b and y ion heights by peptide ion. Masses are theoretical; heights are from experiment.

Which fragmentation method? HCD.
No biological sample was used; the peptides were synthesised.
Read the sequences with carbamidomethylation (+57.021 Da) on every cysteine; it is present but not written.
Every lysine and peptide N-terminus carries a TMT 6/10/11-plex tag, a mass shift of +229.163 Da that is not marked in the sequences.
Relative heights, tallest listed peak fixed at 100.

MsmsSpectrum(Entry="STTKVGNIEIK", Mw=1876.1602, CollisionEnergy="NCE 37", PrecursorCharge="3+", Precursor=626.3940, peakList=[
    (317.2022,15,"b1"),
    (376.2757,100,"y1"),
    (418.2499,4,"b2"),
    (438.7814,24,"b4²⁺"),
    (488.3156,20,"b5²⁺"),
    (489.3598,40,"y2"),
    (516.8263,24,"b6²⁺"),
    (519.2976,7,"b3"),
    (573.8478,53,"b7²⁺"),
    (618.4024,35,"y3"),
    (630.3898,27,"b8²⁺"),
    (679.9422,6,"y8²⁺"),
    (694.9111,45,"b9²⁺"),
    (730.4661,8,"y9²⁺"),
    (731.4865,14,"y4"),
    (751.4531,17,"b10²⁺"),
    (780.9899,9,"y10²⁺"),
    (845.5294,9,"y5"),
    (902.5508,23,"y6"),
    (1001.6193,8,"y7")
])

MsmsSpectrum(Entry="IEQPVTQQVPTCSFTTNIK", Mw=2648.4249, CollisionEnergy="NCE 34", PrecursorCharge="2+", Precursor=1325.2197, peakList=[
    (343.2543,26,"b1"),
    (376.2757,55,"y1"),
    (472.2969,53,"b2"),
    (489.3598,17,"y2"),
    (600.3555,100,"b3"),
    (603.4027,22,"y3"),
    (697.4082,11,"b4"),
    (699.3685,2,"y10²⁺"),
    (704.4504,20,"y4"),
    (796.4766,41,"b5"),
    (805.4981,17,"y5"),
    (897.5243,23,"b6"),
    (952.5665,8,"y6"),
    (1025.5829,24,"b7"),
    (1039.5985,10,"y7"),
    (1153.6415,50,"b8"),
    (1199.6292,5,"y8"),
    (1252.7098,66,"b9"),
    (1300.6769,3,"y9"),
    (1397.7296,83,"y10"),
    (1450.8103,2,"b11"),
    (1496.7980,9,"y11"),
    (1624.8566,4,"y12"),
    (1752.9152,2,"y13"),
    (1853.9629,3,"y14")
])

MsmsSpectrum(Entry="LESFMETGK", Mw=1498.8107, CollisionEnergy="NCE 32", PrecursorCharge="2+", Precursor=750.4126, peakList=[
    (343.2543,83,"b1"),
    (376.2757,29,"y1"),
    (433.2972,55,"y2"),
    (472.2969,100,"b2"),
    (534.3448,83,"y3"),
    (559.3289,53,"b3"),
    (663.3875,50,"y4"),
    (706.3973,54,"b4"),
    (794.4280,55,"y5"),
    (837.4378,38,"b5"),
    (941.4964,30,"y6"),
    (966.4804,52,"b6"),
    (1028.5284,58,"y7"),
    (1067.5281,20,"b7"),
    (1124.5496,10,"b8"),
    (1157.5710,53,"y8")
])

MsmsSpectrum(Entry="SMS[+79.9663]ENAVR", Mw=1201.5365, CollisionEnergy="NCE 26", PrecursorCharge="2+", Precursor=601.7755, peakList=[
    (175.1190,100,"y1"),
    (274.1874,25,"y2"),
    (317.2022,14,"b1"),
    (345.2245,28,"y3"),
    (448.2427,11,"b2"),
    (459.2674,47,"y4"),
    (588.3100,91,"y5"),
    (615.2411,9,"b3"),
    (744.2837,13,"b4"),
    (858.3266,16,"b5"),
    (929.3637,18,"b6"),
    (1028.4321,31,"b7")
])

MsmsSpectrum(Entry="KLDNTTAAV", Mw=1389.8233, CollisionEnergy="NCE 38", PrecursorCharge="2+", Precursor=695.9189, peakList=[
    (118.0863,4,"y1"),
    (189.1234,10,"y2"),
    (465.2946,22,"b4²⁺"),
    (515.8185,49,"b5²⁺"),
    (566.3423,100,"b6²⁺"),
    (587.4281,6,"b1"),
    (601.8609,94,"b7²⁺"),
    (637.3795,45,"b8²⁺"),
    (815.5391,7,"b3"),
    (929.5820,6,"b4"),
    (1030.6298,4,"b5"),
    (1131.6774,4,"b6"),
    (1202.7145,2,"b7")
])

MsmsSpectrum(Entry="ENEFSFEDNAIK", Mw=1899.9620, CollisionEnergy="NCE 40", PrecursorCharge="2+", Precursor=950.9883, peakList=[
    (359.2128,61,"b1"),
    (376.2757,100,"y1"),
    (473.2557,45,"b2"),
    (489.3598,34,"y2"),
    (560.3969,23,"y3"),
    (602.2983,92,"b3"),
    (674.4398,31,"y4"),
    (749.3668,52,"b4"),
    (789.4668,11,"y5"),
    (836.3987,44,"b5"),
    (918.5094,7,"y6"),
    (983.4672,14,"b6"),
    (1065.5778,6,"y7"),
    (1112.5098,13,"b7"),
    (1152.6099,8,"y8"),
    (1227.5367,34,"b8"),
    (1299.6782,3,"y9"),
    (1341.5796,19,"b9"),
    (1412.6167,6,"b10"),
    (1525.7008,2,"b11")
])

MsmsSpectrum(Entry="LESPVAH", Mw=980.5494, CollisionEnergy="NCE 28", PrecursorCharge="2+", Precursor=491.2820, peakList=[
    (156.0768,100,"y1"),
    (227.1139,50,"y2"),
    (326.1823,1,"y3"),
    (343.2543,3,"b1"),
    (423.2350,3,"y4"),
    (472.2969,8,"b2"),
    (510.2671,2,"y5"),
    (559.3289,17,"b3"),
    (656.3817,2,"b4"),
    (755.4501,50,"b5"),
    (826.4872,63,"b6")
])

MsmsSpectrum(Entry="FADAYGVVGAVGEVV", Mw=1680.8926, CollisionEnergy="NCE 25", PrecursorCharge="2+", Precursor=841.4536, peakList=[
    (118.0863,3,"y1"),
    (217.1547,27,"y2"),
    (403.2187,10,"y4"),
    (502.2871,13,"y5"),
    (630.3457,17,"y7"),
    (729.4141,10,"y8"),
    (797.4031,23,"b5"),
    (854.4246,40,"b6"),
    (953.4930,100,"b7"),
    (1052.5614,80,"b8"),
    (1109.5829,23,"b9"),
    (1180.6200,77,"b10"),
    (1279.6884,37,"b11"),
    (1336.7098,10,"b12"),
    (1465.7524,17,"b13")
])

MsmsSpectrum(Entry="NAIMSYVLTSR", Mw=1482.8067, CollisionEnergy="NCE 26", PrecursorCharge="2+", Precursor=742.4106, peakList=[
    (175.1190,86,"y1"),
    (262.1510,15,"y2"),
    (344.2131,49,"b1"),
    (363.1987,18,"y3"),
    (415.2502,72,"b2"),
    (476.2827,11,"y4"),
    (528.3343,66,"b3"),
    (575.3511,14,"y5"),
    (659.3748,35,"b4"),
    (738.4145,28,"y6"),
    (746.4068,18,"b5"),
    (825.4465,34,"y7"),
    (909.4702,32,"b6"),
    (956.4870,100,"y8"),
    (1008.5386,70,"b7"),
    (1069.5710,49,"y9"),
    (1121.6227,31,"b8"),
    (1140.6082,41,"y10")
])

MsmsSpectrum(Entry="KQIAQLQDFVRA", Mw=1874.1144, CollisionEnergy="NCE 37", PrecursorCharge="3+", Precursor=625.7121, peakList=[
    (246.1561,12,"y2"),
    (294.2177,30,"b1²⁺"),
    (345.2245,5,"y3"),
    (358.2470,100,"b2²⁺"),
    (414.7890,61,"b3²⁺"),
    (450.3076,54,"b4²⁺"),
    (492.2929,79,"y4"),
    (514.3369,79,"b5²⁺"),
    (570.8789,26,"b6²⁺"),
    (587.4281,9,"b1"),
    (607.3198,11,"y5"),
    (634.9082,11,"b7²⁺"),
    (692.4216,56,"b8²⁺"),
    (715.4867,7,"b2"),
    (735.3784,13,"y6"),
    (765.9559,6,"b9²⁺"),
    (815.4901,5,"b10²⁺"),
    (828.5707,3,"b3"),
    (848.4625,11,"y7"),
    (899.6078,4,"b4"),
    (976.5211,12,"y8"),
    (1027.6664,3,"b5"),
    (1047.5582,17,"y9"),
    (1140.7505,2,"b6"),
    (1160.6422,4,"y10"),
    (1288.7008,4,"y11")
])

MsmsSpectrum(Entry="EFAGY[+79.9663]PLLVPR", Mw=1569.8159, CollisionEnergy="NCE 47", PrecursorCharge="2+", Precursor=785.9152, peakList=[
    (175.1190,70,"y1"),
    (272.1717,100,"y2"),
    (359.2128,75,"b1"),
    (371.2401,25,"y3"),
    (484.3242,12,"y4"),
    (506.2812,37,"b2"),
    (577.3184,30,"b3"),
    (597.4083,2,"y5"),
    (634.3398,80,"b4"),
    (694.4610,13,"y6"),
    (877.3694,42,"b5"),
    (974.4222,4,"b6"),
    (994.5121,2,"y8"),
    (1065.5493,2,"y9"),
    (1087.5062,5,"b7"),
    (1212.6177,2,"y10")
])

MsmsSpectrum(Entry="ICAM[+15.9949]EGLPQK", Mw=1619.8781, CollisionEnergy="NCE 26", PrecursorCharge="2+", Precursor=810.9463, peakList=[
    (343.2543,34,"b1"),
    (376.2757,21,"y1"),
    (503.2849,10,"b2"),
    (504.3343,4,"y2"),
    (574.3220,9,"b3"),
    (601.3871,100,"y3"),
    (639.8228,3,"y9²⁺"),
    (714.4711,7,"y4"),
    (721.3574,6,"b4"),
    (771.4926,22,"y5"),
    (850.4000,16,"b5"),
    (900.5352,7,"y6"),
    (907.4215,7,"b6"),
    (1020.5056,49,"b7"),
    (1245.6169,10,"b9"),
    (1278.6383,23,"y9")
])

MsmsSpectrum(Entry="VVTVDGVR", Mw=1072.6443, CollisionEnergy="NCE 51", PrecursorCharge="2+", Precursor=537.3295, peakList=[
    (175.1190,100,"y1"),
    (274.1874,4,"y2"),
    (329.2386,50,"b1"),
    (331.2088,81,"y3"),
    (428.3070,34,"b2"),
    (446.2358,2,"y4"),
    (529.3547,32,"b3"),
    (628.4232,3,"b4"),
    (646.3519,2,"y6"),
    (743.4501,12,"b5"),
    (745.4203,3,"y7"),
    (800.4716,3,"b6")
])